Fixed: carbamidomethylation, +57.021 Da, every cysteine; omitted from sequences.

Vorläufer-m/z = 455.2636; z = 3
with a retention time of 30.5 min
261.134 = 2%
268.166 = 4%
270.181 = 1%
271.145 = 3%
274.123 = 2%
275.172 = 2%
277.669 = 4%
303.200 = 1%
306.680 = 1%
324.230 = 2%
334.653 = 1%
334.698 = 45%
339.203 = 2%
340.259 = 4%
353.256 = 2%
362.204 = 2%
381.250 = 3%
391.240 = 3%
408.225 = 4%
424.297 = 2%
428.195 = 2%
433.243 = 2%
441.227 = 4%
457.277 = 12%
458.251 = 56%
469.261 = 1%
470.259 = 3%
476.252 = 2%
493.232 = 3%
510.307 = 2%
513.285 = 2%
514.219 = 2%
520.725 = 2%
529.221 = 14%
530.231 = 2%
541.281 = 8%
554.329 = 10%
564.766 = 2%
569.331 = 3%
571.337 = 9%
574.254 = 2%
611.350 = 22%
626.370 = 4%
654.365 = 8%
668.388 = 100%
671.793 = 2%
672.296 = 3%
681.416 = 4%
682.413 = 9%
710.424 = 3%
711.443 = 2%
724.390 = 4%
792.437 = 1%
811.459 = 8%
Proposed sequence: GPILCLVGPPGVGK (99%)
Modified residues: only the fixed ones
Theoretical neutral mass: 1362.7693 Da
Precursor mass error: -0.3 ppm
Explained intensity: 21%
Backbone bonds with an ion: 8 of 13
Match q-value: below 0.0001
Measured neutral mass: 1362.769 Da
Order not shown by the fragments: G1-I3, P10-G11, V12-K14
Annotation: 268.166 is b3 | 277.669 is y6²⁺ | 303.200 is y3 | 353.256 is a4 | 381.250 is b4 | 457.277 is y5 | 513.285 is a5 | 541.281 is b5 | 554.329 is y6 | 611.350 is y7 | 626.370 is a6 | 654.365 is b6 | 710.424 is y8 | 792.437 is b8-H2O

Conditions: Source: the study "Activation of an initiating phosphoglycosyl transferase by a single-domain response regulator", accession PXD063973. organism=Myxococcus xanthus DK 1622. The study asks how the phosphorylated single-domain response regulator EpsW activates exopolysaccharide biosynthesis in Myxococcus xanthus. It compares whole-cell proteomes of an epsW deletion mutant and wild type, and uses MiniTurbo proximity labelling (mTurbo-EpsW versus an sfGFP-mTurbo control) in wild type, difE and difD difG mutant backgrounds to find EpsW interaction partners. Conditions of this sample: strain: DK1622 background; material: cells. Peptides were generated by digestion with trypsin. Spectra were acquired by HCD fragmentation; the instrument was Orbitrap Exploris 480.